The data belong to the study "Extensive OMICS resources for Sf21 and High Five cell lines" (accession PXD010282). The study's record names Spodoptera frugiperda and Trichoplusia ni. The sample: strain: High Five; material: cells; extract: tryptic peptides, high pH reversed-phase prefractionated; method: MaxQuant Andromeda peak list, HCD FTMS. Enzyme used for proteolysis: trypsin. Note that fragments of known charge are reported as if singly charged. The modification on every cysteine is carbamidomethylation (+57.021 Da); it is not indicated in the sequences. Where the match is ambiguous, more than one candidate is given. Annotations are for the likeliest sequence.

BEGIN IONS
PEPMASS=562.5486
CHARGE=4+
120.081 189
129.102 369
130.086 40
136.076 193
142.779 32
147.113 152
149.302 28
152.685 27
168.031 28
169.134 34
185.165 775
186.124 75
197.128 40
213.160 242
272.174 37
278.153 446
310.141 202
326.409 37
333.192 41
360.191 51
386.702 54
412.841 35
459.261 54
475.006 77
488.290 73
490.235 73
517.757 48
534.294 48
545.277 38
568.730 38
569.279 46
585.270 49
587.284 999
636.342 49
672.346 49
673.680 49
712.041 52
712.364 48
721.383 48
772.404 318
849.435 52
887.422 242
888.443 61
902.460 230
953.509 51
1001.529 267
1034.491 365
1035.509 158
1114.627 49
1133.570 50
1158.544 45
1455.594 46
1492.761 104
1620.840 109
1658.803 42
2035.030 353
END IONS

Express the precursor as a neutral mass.
Neutral mass = 4 × (m/z − 1.00728) = 2246.165 Da.

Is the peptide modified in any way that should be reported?
Yes. What should be reported: deamidation on N4.

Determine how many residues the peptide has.
It contains 20 residues.

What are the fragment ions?
587.284 y5 | 185.165 a2 | 278.153 y2 | 129.102 y1-H2O | 1034.491 y9 | 2035.030 y18 | 772.404 y7 | 887.422 y8 | 213.160 b2 | 310.141 internal-PPD | 136.076 imm. Y | 120.081 imm. F | 147.113 y1 | 1620.840 y14 | 1492.761 y13 | 186.124 internal-GK | 490.235 y4 | 488.290 internal-KPVY | 459.261 internal-PVYV | 386.702 y7++ | 712.041 y19+++ | 953.509 y17++ | 360.191 internal-PVY | 1133.570 y10 | 1114.627 b10 | 517.757 y9++ | 569.279 y5-H2O | 197.128 internal-PV | 130.086 y1-NH3 | 169.134 internal-PV-CO

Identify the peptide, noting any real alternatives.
{"LVEN[Deamidated]GIKPVYVFDGKPPDMK": 0.95}

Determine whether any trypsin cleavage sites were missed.
None.

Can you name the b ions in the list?
b2 and b10.

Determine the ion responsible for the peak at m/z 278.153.
What appears at m/z 278.153 is y2, namely the last 2 residues (MK), charge 1+.